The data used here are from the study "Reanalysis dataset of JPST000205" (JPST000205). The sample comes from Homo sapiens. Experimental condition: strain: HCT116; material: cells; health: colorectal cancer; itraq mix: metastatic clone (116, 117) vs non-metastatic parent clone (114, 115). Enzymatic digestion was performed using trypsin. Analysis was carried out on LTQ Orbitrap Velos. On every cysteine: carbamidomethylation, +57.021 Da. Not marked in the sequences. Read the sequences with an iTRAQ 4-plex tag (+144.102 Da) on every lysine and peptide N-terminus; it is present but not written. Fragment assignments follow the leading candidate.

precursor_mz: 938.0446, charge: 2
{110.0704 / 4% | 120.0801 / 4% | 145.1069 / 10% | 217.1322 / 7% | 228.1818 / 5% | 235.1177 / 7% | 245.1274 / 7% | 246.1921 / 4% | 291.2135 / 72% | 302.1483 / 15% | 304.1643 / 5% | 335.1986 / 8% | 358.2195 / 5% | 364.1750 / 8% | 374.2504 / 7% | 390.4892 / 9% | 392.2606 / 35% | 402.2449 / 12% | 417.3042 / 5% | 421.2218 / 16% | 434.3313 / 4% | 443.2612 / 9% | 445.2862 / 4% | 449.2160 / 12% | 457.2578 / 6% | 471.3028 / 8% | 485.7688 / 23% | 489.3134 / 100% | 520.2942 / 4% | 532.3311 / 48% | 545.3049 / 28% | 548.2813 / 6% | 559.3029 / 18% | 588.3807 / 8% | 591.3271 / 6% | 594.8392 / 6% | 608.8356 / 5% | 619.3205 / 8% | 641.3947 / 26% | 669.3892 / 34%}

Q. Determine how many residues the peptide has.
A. The peptide is 13 residues long.

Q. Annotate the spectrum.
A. {"291.2135": "y1 +K", "392.2606": "y2 +T", "489.3134": "y3 +P", "588.3807": "y4 +V", "417.3042": "b1 +K", "532.3311": "b2 +D", "669.3892": "b3 +H", "485.7688": "b6 2+ +PFG", "559.3029": "b7 2+ +F", "608.8356": "b8 2+ +V", "374.2504": "y2-H2O", "471.3028": "y3-H2O", "641.3947": "a3", "217.1322": "int PF-CO", "235.1177": "int HP", "245.1274": "int PF", "302.1483": "int PFG", "304.1643": "int GFV", "449.2160": "int PFGF", "548.2813": "int PFGFV", "619.3205": "int PFGFVA", "110.0704": "imm H", "120.0801": "imm F", "145.1069": "cleaved tag"}

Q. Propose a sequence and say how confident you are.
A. KDHPFGFVAVPTK 99%

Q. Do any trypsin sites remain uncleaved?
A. 1 altogether: after K1.